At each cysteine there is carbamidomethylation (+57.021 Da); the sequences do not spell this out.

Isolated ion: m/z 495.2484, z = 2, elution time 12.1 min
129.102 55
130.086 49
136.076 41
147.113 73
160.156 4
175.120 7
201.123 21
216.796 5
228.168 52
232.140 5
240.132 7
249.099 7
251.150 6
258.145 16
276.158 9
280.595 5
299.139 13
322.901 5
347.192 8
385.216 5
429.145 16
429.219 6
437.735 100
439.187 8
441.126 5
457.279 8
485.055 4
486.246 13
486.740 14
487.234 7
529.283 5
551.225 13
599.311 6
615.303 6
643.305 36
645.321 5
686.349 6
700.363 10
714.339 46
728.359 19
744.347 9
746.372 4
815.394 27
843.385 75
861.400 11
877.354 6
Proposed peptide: unidentified

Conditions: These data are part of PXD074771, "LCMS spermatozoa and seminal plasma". Origin (species): Equus caballus. Paired proteomic comparison of seminal plasma and spermatozoa fractions obtained from the same ejaculates of adult stallions. The aim is to compare abundance-based functional specialization between the two semen compartments. Sample conditions: material: spermatozoa (semen pellet). The enzyme used for digestion was trypsin. Mass spectrometer Q Exactive HF, fragmentation HCD.